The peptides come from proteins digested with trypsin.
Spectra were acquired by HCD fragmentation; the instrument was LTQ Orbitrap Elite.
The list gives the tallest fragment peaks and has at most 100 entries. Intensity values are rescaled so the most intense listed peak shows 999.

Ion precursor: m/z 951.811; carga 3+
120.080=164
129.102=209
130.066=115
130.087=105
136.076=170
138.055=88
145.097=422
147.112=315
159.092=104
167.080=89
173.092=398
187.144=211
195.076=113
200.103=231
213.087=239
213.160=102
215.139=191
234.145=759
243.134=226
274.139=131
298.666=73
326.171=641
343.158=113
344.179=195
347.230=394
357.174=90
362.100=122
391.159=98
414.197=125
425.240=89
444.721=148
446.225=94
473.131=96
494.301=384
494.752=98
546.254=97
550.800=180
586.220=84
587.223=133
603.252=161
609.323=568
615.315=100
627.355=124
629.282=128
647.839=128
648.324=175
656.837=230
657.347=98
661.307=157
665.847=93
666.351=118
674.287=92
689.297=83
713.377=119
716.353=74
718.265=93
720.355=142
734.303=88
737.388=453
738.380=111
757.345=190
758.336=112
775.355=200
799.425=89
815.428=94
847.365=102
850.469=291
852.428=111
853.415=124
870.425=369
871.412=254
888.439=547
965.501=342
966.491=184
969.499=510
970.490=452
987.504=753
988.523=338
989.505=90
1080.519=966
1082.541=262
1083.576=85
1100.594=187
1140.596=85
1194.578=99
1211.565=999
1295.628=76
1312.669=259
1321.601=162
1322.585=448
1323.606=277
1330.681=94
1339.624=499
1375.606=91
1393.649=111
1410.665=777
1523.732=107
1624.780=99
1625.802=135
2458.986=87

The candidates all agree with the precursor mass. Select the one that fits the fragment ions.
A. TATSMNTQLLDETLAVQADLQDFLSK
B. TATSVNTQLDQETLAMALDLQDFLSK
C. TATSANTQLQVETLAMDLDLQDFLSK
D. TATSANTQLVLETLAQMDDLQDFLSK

Option D. Matched b and y fragment ions: 10 for A, 11 for B, 13 for C and 22 for D.

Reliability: confident
Ions assigned:
y1 147.112
y2 234.145
y3 347.230
y4 494.301
y5 609.323
y6 737.388
y7 850.469
y8 965.501
y9 1080.519
y10 1211.565
y11 1339.624
y12 1410.665
y13 1523.732
y14 1624.780
b2 173.092
b3 274.139
b6 546.254
b8 775.355
b9 888.439
b10 987.504
b11 1100.594
b13 1330.681
y1-H2O 129.102
y1-NH3 130.087
y6-NH3 720.355
y11-H2O 1321.601
y11-NH3 1322.585
y11-H2O 2+ 661.307
y12-NH3 1393.649
b4-H2O 343.158
b5-H2O 414.197
b7-H2O 629.282
b8-H2O 757.345
b8-NH3 758.336
b9-H2O 870.425
b9-NH3 871.412
b10-H2O 969.499
b10-NH3 970.490
b11-NH3 1083.576
b13-H2O 1312.669
a2 145.097
int(TL-CO) 187.144
int(AQ) 200.103
int(LV) 213.160
int(TL) 215.139
int(LE) 243.134
int(LET-H2O) 326.171
int(LET) 344.179
int(DLQ) 357.174
int(MDD) 362.100
int(QDF) 391.159
Imm-F 120.080